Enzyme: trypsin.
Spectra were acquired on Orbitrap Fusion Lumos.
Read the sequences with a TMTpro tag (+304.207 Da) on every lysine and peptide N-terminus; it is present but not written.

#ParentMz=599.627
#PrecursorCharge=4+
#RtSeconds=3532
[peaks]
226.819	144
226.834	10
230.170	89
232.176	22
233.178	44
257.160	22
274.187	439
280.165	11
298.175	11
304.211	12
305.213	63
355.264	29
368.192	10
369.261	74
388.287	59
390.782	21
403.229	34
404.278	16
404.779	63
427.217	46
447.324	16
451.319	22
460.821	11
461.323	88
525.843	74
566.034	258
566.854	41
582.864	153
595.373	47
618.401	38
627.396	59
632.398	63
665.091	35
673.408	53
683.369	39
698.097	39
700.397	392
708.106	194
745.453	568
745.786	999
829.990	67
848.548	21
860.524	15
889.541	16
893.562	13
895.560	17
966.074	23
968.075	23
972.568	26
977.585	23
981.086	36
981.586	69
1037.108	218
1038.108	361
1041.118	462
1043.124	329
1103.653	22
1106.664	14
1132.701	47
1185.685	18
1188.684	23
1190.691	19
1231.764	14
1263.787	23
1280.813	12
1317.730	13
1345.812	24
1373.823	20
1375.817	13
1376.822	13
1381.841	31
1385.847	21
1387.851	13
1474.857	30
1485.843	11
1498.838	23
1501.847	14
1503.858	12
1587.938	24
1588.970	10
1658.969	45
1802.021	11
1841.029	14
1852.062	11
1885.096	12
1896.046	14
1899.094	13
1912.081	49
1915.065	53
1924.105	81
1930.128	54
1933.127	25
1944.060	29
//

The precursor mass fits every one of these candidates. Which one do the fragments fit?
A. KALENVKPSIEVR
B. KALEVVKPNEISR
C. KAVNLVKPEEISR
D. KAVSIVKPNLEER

Choice A (KALENVKPSIEVR).

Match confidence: 0.99
Labelled peaks: y2-NH3 (257.160) | y2 (274.187) | int PSI-H2O (280.165) | int PSI (298.175) | tag ion (305.213) | b1++ (369.261) | y3 (403.229) | b2++ (404.779) | int PSIE (427.217) | b3++ (461.323) | b4++ (525.843) | b7+++ (566.034) | y7++ (566.854) | b5++ (582.864) | p-NH3++++ (595.373) | b9+++ (627.396) | b6++ (632.398) | b10+++ (665.091) | y9++ (673.408) | y6-NH3 (683.369) | y6 (700.397) | b11+++ (708.106) | y12++ (829.990) | b7++ (848.548) | y7 (1132.701) | y8 (1231.764) | b6 (1263.787) | y9 (1345.812) | y10 (1474.857) | y11 (1587.938) | y12 (1658.969)